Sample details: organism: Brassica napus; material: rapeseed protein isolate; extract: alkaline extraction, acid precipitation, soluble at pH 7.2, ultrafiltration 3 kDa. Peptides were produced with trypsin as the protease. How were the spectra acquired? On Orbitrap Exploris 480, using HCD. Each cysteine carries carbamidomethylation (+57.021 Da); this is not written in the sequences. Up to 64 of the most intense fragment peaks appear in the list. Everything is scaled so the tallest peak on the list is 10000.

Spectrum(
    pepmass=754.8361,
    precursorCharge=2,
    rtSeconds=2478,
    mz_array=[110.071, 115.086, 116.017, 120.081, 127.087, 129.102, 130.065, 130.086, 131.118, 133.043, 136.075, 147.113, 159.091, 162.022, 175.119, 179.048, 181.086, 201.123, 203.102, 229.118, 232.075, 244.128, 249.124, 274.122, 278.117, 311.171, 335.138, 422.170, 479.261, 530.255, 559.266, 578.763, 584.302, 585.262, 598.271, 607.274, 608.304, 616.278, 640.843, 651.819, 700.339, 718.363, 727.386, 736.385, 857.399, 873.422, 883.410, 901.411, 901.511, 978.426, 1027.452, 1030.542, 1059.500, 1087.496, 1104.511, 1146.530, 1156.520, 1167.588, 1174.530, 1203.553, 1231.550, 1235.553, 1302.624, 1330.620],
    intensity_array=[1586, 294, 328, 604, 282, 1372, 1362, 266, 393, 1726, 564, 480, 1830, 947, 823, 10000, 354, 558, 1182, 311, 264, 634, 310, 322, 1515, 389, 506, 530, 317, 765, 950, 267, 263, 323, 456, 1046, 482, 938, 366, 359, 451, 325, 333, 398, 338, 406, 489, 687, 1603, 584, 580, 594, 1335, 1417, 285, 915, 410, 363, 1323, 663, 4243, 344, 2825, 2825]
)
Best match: LCERPSGTWSGVC (near certain, 99%)
Mods: only the fixed ones; Molecular formula: C62H97N19O21S2; Theoretical neutral mass: 1507.6548 Da; Error: +1.9 ppm; Matched intensity: 64%; Specificity: one end was not made by the enzyme; Residues the ladder does not order: L1-C2, E3-R4, P5-T8
Peak labels:
ion	m/z
C(cam) immonium	133.043
W immonium	159.091
y1	179.048
int SGV	244.128
b2	274.122
y2	278.117
y3	335.138
y4	422.170
b4	559.266
b10-H2O++	578.763
b11-H2O++	607.274
b11++	616.278
a8	873.422
b8-H2O	883.410
b8	901.411
a9	1059.500
b9	1087.496
a10	1146.530
b10-H2O	1156.520
b10	1174.530
a11	1203.553
b11	1231.550
y11	1235.553
a12	1302.624
b12	1330.620